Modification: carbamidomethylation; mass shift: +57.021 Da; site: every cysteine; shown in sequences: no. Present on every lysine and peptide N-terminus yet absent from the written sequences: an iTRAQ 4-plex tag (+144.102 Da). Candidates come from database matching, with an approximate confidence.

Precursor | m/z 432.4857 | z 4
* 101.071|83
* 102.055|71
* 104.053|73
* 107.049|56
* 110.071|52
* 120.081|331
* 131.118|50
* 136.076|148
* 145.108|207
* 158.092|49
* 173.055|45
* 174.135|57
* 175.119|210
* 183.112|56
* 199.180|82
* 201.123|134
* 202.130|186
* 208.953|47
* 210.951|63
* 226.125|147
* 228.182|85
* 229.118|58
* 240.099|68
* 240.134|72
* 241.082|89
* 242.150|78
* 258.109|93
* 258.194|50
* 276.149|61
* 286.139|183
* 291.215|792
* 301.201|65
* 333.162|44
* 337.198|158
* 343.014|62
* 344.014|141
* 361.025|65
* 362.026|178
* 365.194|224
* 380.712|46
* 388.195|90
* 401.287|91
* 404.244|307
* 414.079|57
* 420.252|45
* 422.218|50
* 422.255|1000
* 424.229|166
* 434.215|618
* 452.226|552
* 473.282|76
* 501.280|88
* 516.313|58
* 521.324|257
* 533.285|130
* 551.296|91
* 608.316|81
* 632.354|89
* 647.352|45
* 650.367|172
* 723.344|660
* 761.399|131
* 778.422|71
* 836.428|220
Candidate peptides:
1) GYSVGDLLQEVMK (99%)
Formula: C71[13C]6H127N17[15N]2O23S
Calculated mass: 1725.9215 Da
Observed mass: 1725.914 Da
Residues the ladder does not order: none
Fragment matches: 101.07 is immonium Q, 102.06 is immonium E, 104.05 is immonium M, 136.08 is immonium Y, 145.11 is whole tag, 173.06 is int. GD, 174.14 is a1, 201.12 is int. DL-28, 202.13 is b1, 229.12 is int. DL, 240.10 is int. QE-18, 242.15 is int. LQ, 258.11 is int. QE, 286.14 is int. GDL, 291.22 is y1, 337.20 is a2, 365.19 is b2, 380.71 is y5-18^2, 404.24 is y2-18, 422.26 is y2, 424.23 is a3, 434.22 is b3-18, 452.23 is b3, 521.32 is y3, 533.29 is b4-18, 551.30 is b4, 608.32 is b5, 632.35 is y4-18, 650.37 is y4, 723.34 is b6, 761.40 is y5-17, 778.42 is y5, 836.43 is b7

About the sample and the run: The specimen is from Mus musculus. Pooled sperm proteins reduced with DTT, alkylated with iodoacetamide, trypsin digested overnight, iTRAQ labelled; analysed on a Q Exactive. Sample details: material: sperm; itraq mix: Cmtm4 knockout and wild type. The digestion used trypsin. The measurements were made on Q Exactive.